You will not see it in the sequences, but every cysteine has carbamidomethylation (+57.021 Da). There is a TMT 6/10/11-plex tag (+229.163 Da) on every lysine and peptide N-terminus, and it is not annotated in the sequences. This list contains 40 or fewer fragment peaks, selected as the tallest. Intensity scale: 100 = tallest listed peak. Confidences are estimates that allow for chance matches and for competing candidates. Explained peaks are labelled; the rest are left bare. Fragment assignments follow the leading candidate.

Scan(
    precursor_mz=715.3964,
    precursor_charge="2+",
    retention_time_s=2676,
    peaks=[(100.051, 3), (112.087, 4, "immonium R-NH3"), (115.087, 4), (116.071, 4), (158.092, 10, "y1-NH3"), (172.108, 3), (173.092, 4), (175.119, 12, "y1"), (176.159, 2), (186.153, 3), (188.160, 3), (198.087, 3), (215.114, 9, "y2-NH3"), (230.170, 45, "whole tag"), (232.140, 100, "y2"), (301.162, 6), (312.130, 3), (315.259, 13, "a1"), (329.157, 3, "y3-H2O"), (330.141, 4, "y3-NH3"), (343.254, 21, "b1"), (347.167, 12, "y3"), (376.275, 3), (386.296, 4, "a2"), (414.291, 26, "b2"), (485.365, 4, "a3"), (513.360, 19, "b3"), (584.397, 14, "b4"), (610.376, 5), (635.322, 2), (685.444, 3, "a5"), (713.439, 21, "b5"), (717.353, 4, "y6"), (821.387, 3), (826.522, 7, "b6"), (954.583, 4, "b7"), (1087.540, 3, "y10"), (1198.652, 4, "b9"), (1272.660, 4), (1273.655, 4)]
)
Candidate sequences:
1) LAVAELQEN[+0.9840]GR (99%)
Molecular formula: C58[13C]4H105N16[15N]O21
Theoretical neutral mass: 1428.7775 Da
Mass error: +0.5 ppm
Protein match: Glucose 1,6-bisphosphate synthase (Pgm2l1, Q8CAA7)

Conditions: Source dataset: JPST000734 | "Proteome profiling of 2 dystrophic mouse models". This one is from Mus musculus. Conditions of this sample: strain: C57BL/6 background; material: tibialis anterior muscle; health: mixed: healthy and Duchenne muscular dystrophy models; time: 16 weeks of age; multiplexed genotypes: wild type, mdx, mdx52 (3 mice each); fraction: IEF fraction 14. Digestion protease: trypsin. Acquired on Q Exactive with HCD.